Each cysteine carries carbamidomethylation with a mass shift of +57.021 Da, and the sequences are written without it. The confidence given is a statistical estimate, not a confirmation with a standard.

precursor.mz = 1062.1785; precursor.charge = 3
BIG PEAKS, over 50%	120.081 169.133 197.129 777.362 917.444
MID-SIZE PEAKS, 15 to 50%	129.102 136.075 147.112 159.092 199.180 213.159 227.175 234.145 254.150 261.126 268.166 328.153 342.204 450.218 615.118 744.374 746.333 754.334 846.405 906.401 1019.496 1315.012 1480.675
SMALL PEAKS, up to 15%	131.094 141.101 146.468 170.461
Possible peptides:
  LIDYGFHAPTMSFPVAGTLM(+15.99)IEPTESESK	85%
  LIDYGFHAPTM(+15.99)SFPVAGTLMIEPTESESK	5%
The fragments leave the site open.
Molecular formula: C143H218N32O46S2
Theoretical neutral mass: 3183.5144 Da
Precursor error: -0.2 ppm
Cleavages seen: 11 of 28
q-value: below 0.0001
From protein: Glycine dehydrogenase (decarboxylating) (gcvP, B4F0N7)
Taxon: Proteus mirabilis
Precursor neutral mass: 3183.514 Da
Labelled peaks, taking the likeliest candidate: {"120.081": "imm. F", "129.102": "y1-H2O", "136.075": "imm. Y", "147.112": "y1", "169.133": "int(PV-CO)", "197.129": "int(PV)", "199.180": "a2", "227.175": "b2", "234.145": "y2", "261.126": "int(LM(+15.99))", "268.166": "int(PVA)", "342.204": "b3", "450.218": "y4", "777.362": "y7", "846.405": "b7", "906.401": "y8", "917.444": "b8", "1019.496": "y9", "1480.675": "b13"}

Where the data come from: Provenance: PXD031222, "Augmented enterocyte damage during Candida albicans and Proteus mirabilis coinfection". Organisms in this study: Candida albicans and Proteus mirabilis HI4320. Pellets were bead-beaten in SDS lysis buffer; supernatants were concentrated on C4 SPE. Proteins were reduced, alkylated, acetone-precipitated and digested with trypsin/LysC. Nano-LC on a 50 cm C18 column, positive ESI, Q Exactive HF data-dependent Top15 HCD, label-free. Sample details: strain: HI4320; medium: KBM cell culture medium; treatment: none (unconditioned medium); time: 5 h. Digest: trypsin. MS/MS acquired on Q Exactive HF.